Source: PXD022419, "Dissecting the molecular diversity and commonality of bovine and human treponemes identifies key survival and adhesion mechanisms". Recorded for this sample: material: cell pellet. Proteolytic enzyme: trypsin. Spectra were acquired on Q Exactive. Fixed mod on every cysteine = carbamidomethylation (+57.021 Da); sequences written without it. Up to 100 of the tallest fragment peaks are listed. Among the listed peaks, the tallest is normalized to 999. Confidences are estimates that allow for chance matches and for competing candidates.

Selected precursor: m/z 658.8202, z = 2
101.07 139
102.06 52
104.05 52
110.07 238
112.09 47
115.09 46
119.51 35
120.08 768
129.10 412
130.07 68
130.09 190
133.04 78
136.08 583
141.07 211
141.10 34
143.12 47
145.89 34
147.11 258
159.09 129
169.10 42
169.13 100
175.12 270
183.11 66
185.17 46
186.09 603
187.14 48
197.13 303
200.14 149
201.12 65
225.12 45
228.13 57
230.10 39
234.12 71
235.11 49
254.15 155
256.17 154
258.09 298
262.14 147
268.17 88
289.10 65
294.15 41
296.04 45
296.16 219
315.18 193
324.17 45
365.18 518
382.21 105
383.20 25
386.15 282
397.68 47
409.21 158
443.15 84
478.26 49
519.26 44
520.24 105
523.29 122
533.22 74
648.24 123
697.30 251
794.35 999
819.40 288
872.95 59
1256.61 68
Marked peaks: 101.07 -> Q immonium | 120.08 -> F immonium | 129.10 -> y1-18 | 130.09 -> y1-17 | 133.04 -> C(cam) immonium | 147.11 -> y1 | 197.13 -> a2 | 225.12 -> b2 | 262.14 -> y2 | 268.17 -> a3 | 296.16 -> b3 | 386.15 -> internal PCQ | 397.68 -> y6^2+ | 409.21 -> y3 | 520.24 -> y4-17 | 523.29 -> b5 | 533.22 -> internal PCQF | 648.24 -> internal PCQFD | 697.30 -> y5 | 794.35 -> y6
Best match: [Gln->pyro-Glu]-QLANLPCQFDK [99%]
Mods: cyclisation to pyroglutamate on the N-terminus
Formula: C58H89N15O18S
Calculated monoisotopic mass: 1315.6231 Da
Explained intensity: 47%
Protein: Formimidoylglutamase (hutG, A0AAE6M9M9)
Protein positions: 81-91
Precursor neutral mass: 1315.626 Da
Stretches of unproven order: Q1-L2, N4-L5, C7-Q8